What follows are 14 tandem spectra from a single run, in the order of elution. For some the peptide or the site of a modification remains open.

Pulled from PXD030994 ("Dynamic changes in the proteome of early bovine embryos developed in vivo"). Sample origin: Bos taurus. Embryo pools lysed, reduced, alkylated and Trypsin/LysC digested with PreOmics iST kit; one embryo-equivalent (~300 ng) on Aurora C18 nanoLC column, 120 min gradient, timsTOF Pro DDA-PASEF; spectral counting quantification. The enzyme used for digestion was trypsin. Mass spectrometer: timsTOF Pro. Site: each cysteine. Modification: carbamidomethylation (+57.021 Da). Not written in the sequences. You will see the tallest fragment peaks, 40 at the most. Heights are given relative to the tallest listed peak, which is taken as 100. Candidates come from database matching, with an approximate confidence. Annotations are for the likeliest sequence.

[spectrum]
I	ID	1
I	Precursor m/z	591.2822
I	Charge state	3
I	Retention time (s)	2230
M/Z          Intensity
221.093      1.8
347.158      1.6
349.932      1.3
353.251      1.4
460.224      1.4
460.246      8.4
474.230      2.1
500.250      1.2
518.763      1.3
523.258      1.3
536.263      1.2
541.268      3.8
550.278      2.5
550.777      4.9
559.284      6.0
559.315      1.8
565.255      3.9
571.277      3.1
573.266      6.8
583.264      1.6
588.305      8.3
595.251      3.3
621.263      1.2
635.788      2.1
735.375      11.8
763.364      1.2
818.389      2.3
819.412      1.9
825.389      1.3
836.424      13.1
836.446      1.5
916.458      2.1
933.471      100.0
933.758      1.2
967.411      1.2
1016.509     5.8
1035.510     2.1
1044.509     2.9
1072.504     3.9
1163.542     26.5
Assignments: no ion series assigned
Peptide: unidentified

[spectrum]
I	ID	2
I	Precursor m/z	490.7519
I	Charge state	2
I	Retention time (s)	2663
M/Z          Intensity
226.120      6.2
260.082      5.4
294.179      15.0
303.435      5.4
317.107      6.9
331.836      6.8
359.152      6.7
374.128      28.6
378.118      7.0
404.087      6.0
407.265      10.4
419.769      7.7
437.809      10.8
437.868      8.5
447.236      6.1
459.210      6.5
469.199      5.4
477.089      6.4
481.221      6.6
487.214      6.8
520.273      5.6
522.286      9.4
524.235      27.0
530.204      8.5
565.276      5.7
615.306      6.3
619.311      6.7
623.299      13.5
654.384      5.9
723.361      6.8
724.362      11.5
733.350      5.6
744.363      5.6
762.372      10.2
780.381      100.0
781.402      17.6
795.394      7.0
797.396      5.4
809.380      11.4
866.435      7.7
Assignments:
- 294.179: y2 +KF
- 407.265: y3 +L
- 522.286: y4 +D
- 723.361: y6 +SN
- 780.381: y7 +G
- 447.236: y8^2 +L
- 762.372: y7-18
- 317.107: SND internal
- 374.128: GSND internal
Peptide: SLGSNDLKF (prob. 99%)

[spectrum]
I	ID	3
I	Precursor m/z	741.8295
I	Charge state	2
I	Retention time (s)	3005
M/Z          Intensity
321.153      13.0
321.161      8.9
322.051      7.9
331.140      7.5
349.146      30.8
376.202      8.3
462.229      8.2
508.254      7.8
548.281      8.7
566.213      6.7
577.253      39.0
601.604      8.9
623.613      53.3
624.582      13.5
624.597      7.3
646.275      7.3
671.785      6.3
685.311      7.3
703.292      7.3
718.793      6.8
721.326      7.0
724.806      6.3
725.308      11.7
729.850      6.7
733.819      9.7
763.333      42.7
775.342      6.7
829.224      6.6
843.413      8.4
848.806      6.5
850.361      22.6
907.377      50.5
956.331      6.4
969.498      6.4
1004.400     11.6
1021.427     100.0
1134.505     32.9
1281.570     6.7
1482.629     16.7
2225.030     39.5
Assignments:
- 577.253: y5
- 763.333: y6 +W
- 850.361: y7 +S
- 907.377: y8 +G
- 1021.427: y9 +N
- 1134.505: y10 +L
- 1281.570: y11 +F
- 349.146: b3 +NSF
- 462.229: b4 +L
- 1004.400: y9-17
- 331.140: b3-18
- 703.292: b7-17
- 321.153: a3
Peptide: NSFLNGSWGSEER (prob. 99%)

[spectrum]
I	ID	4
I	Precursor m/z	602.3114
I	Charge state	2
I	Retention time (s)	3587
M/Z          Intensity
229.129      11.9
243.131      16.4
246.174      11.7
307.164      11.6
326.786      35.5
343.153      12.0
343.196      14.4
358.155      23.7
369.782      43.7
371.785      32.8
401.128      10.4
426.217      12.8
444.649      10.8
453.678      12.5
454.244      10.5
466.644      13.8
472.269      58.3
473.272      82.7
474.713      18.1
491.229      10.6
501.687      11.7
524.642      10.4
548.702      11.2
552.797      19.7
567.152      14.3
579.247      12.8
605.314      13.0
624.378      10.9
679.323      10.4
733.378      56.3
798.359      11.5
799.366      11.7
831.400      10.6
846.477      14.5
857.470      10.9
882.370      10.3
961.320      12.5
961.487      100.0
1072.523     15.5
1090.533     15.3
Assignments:
- 246.174: y2 +VK
- 472.269: y4 +PE
- 733.378: y6 +NF
- 846.477: y7 +L
- 961.487: y8 +D
- 1090.533: y9 +E
- 243.131: b2 +LE
- 358.155: b3 +D
- 1072.523: y9-18
Peptide: LEDLNFPEVK (prob. 99%)

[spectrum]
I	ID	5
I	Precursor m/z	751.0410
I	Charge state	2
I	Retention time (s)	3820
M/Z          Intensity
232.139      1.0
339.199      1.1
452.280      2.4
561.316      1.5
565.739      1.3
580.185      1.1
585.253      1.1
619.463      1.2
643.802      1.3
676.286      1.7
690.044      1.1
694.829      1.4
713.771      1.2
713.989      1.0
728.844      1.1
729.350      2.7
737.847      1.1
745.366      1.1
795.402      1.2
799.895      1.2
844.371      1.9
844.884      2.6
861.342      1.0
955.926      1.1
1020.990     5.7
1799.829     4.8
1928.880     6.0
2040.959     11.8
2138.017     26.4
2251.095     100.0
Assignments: no ion series assigned
Peptide: none found

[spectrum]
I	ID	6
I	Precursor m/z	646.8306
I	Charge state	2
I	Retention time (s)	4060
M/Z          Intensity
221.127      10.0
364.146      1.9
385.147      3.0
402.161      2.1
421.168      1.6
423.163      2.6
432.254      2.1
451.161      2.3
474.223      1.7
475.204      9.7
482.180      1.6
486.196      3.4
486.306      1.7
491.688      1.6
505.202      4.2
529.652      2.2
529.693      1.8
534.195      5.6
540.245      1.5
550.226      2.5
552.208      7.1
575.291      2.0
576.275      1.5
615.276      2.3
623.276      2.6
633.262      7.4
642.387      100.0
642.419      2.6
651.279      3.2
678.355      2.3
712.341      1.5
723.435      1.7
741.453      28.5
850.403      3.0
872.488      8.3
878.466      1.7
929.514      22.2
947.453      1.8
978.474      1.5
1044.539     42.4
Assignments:
- 432.254: y4
- 642.387: y6 +PI
- 741.453: y7 +V
- 872.488: y8 +M
- 929.514: y9 +G
- 1044.539: y10 +D
- 364.146: b3 +TFD
- 421.168: b4 +G
- 552.208: b5 +M
- 651.279: b6 +V
- 723.435: y7-18
- 534.195: b5-18
- 633.262: b6-18
- 221.127: a2
- 623.276: a6
- 451.161: FDGM internal
Peptide: TFDGMVPISGIR (prob. 99%)

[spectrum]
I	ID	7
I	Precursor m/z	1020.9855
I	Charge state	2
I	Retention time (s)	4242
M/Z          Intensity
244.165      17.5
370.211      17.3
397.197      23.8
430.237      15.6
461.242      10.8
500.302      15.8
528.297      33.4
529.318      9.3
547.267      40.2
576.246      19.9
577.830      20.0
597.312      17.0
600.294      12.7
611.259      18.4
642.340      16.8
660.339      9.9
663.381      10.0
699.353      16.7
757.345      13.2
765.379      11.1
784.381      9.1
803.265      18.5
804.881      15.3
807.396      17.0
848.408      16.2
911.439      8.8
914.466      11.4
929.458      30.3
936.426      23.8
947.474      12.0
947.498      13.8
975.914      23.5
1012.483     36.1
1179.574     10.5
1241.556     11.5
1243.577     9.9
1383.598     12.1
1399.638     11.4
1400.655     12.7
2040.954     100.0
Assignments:
- 244.165: y2 +PK
- 547.267: y5 +SSE
- 660.339: y6 +L
- 807.396: y7 +M[Oxidation]
- 936.426: y8 +E
- 1241.556: y11 +FSA
- 1399.638: y13 +GT
- 757.345: y14^2 +N
- 528.297: b5
- 642.340: b6 +N
- 699.353: b7 +G
- 947.474: b9 +TF
- 804.881: y15-18^2
- 397.197: b4-18
- 929.458: b9-18
- 500.302: a5
- 1012.483: prec-17^2
- 2040.954: prec
Peptide: VDSLLNGTFSAEM[Oxidation]LSSEPK (prob. 90%)

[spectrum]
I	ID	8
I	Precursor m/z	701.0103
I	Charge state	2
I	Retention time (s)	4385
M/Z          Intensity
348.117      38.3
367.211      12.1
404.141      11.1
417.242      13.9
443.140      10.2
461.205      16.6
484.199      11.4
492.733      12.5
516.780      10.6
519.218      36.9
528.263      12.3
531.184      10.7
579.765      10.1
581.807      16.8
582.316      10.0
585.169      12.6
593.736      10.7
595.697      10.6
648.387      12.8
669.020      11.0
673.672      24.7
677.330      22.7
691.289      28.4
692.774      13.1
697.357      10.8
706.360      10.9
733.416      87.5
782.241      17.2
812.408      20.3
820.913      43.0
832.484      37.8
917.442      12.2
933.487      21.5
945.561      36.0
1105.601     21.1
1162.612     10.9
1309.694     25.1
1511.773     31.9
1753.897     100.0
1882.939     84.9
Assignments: no ion series assigned
Peptide: unidentified

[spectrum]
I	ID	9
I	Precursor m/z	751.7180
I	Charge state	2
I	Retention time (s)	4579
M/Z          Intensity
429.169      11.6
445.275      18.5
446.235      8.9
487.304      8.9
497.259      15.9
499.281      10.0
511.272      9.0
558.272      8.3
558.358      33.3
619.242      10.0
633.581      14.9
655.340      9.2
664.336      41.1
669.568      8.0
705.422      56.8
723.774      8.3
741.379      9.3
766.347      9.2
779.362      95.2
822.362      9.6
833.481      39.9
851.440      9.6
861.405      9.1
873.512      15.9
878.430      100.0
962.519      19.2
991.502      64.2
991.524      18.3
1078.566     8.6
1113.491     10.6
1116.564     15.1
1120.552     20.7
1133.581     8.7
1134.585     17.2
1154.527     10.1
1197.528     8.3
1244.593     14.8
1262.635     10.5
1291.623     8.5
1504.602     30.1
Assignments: no ion series assigned
Peptide: no peptide assigned

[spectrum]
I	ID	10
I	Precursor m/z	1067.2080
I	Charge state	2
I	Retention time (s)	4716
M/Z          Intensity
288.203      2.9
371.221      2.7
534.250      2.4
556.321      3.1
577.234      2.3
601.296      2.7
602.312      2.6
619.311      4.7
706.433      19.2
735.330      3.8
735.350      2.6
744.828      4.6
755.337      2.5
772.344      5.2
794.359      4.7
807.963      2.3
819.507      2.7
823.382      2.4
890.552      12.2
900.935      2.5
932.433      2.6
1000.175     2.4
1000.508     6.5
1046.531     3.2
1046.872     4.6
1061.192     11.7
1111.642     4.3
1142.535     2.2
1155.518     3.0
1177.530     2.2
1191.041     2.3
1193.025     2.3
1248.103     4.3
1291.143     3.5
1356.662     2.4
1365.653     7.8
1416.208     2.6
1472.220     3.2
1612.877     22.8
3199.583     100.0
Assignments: no ion series assigned
Peptide: unknown

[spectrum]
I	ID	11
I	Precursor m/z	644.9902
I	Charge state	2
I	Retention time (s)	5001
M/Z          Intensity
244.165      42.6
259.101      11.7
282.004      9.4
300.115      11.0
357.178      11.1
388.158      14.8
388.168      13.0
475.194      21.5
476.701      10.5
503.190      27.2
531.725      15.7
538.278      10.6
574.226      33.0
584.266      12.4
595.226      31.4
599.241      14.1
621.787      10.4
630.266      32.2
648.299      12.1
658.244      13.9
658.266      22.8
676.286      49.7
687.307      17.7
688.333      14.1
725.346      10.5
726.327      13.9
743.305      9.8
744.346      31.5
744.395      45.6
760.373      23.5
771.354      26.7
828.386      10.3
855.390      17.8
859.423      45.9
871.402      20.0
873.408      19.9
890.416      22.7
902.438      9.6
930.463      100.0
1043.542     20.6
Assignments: no ion series assigned
Peptide: unidentified

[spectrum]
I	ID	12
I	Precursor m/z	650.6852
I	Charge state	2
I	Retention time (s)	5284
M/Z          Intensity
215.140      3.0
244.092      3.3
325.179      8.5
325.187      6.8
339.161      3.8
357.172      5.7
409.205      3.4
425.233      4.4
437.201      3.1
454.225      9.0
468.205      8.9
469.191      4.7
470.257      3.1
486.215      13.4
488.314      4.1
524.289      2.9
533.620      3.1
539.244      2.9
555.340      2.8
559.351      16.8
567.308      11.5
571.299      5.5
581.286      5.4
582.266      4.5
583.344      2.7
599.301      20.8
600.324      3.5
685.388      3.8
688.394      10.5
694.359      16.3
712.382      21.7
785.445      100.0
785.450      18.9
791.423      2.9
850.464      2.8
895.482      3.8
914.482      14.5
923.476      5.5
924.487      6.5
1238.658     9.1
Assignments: no ion series assigned
Peptide: unidentified

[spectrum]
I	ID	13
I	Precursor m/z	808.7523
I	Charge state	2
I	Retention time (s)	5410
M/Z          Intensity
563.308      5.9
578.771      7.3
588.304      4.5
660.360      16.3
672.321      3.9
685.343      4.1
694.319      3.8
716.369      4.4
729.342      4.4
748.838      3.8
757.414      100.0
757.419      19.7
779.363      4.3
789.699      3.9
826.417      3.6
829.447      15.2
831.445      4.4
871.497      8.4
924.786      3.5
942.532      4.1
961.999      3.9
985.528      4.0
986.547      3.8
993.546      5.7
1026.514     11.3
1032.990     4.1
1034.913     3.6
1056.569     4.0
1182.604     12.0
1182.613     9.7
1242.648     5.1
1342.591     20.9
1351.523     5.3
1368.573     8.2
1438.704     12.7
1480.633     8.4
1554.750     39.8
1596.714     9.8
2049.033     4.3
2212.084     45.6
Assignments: no ion series assigned
Peptide: no reliable match
Part of the spectrum fits: VIYENEIHALWADLPPSTISR, 3+, precursor 808.75. Ions: y7 757.419, y9 985.528, y10 1056.569, b10 1182.613, y11 1242.648, b13 1554.750, y18 2049.033

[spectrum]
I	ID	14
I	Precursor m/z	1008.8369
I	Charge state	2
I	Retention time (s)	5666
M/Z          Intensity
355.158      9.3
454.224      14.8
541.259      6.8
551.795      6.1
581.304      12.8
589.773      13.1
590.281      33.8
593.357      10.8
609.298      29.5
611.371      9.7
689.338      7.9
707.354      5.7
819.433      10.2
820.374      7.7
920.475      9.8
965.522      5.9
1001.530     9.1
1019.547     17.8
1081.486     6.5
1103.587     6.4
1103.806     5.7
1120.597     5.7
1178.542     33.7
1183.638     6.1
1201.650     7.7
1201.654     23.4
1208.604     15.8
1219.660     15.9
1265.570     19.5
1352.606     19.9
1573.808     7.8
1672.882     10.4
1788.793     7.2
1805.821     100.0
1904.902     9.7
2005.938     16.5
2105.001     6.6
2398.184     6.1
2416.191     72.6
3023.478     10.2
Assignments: no ion series assigned
Peptide: none found